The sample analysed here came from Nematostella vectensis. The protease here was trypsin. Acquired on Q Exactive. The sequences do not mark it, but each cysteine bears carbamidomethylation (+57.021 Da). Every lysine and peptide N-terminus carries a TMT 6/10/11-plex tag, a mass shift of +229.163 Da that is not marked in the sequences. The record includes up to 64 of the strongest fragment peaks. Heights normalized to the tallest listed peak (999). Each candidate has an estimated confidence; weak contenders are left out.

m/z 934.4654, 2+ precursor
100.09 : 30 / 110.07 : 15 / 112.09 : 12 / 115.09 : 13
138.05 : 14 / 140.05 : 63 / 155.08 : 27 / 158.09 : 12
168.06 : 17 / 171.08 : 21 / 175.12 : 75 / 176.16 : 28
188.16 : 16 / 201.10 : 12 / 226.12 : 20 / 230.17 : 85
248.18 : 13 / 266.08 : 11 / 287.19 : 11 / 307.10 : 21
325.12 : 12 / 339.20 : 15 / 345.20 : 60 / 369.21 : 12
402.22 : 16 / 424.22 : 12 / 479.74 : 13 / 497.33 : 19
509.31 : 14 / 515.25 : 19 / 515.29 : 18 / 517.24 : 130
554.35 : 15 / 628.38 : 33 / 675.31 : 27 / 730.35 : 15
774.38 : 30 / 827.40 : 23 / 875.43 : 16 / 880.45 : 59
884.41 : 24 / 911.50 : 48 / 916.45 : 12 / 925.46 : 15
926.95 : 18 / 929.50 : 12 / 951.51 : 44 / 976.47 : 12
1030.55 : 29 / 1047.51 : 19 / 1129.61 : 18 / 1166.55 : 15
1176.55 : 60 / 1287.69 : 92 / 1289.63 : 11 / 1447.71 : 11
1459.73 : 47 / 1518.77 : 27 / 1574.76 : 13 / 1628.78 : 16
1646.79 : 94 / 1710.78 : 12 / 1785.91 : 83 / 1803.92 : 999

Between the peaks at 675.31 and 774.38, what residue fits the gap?
The residue matching the gap of 99.07 is valine (V), residue mass 99.07.

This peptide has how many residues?
Residues: 16.

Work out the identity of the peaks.
- y1, 175.12
- b1, 345.20
- b2, 402.22
- b3, 517.24
- b5, 675.31
- b6, 774.38
- b7, 875.43
- b8, 976.47
- b9, 1047.51
- b10, 1176.55
- b11, 1289.63
- b13, 1447.71
- y1-NH3, 158.09
- y5-CH4SO, 515.29
- y6-CH4SO, 628.38
- y9-CH4SO, 929.50
- y10-CH4SO, 1030.55
- y11-CH4SO, 1129.61
- y13-CH4SO, 1287.69
- y15-CH4SO, 1459.73
- p-H2O^2, 925.46
- R-NH3 immonium, 112.09
- whole tag, 230.17

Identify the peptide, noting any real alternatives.
DGDGTVTTAELGTVM(+15.99)R
Confidence: confident, 99%

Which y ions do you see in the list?
y1.

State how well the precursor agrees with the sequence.
Error in ppm: -1.8 (calculated m/z 934.4671).

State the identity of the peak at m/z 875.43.
That peak, m/z 875.43, is b7: the first 7 residues (DGDGTVT), charge 1+.